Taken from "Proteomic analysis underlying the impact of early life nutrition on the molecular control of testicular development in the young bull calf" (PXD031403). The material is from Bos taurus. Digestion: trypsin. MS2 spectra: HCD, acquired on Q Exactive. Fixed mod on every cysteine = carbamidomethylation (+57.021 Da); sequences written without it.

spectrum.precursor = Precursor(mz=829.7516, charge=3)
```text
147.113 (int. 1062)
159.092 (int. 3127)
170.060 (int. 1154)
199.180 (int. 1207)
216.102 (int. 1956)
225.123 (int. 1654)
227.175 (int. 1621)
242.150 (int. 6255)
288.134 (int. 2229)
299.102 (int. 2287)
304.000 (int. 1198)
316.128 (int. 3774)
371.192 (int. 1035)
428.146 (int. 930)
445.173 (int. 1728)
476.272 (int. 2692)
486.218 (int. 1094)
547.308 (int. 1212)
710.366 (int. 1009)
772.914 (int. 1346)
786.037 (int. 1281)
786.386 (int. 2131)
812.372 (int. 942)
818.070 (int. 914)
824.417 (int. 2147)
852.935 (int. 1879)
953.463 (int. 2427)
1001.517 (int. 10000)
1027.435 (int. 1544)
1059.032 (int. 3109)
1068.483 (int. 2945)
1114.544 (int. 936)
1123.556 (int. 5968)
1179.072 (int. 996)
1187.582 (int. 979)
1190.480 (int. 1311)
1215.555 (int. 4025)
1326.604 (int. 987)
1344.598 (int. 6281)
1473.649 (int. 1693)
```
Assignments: [(147.113, "y1"), (476.272, "y4"), (772.914, "y15^2+"), (852.935, "y16^2+"), (1001.517, "y19^2+"), (1059.032, "y20^2+"), (1123.556, "y21^2+"), (1187.582, "y22^2+"), (242.150, "b2"), (371.192, "b3"), (486.218, "b4"), (1114.544, "y21-H2O^2+"), (1179.072, "y22-NH3^2+"), (225.123, "b2-NH3"), (812.372, "b15-H2O^2+")]
Proposed peptides:
- IQEDPSLCGDRPSVSAVTVELSK [90%]
Chemical formula: C104H175N29O39S | Calculated mass: 2486.2323 Da | Precursor mass error: +0.3 ppm | From protein: COMM domain containing 9 (COMMD9, A0AAA9SY74) | Location: 180-202 | Organism: Bos taurus | Observed mass: 2486.233 Da | Stretches of unproven order: P5-L7, G9-V19, E20-S22
Apparently also in the isolation window: WEEFDENYASLEK [z=2] - b2 316.128, b3 445.173, y5 547.308, y7 824.417, y8 953.463, y9 1068.483, y10 1215.555, y11 1344.598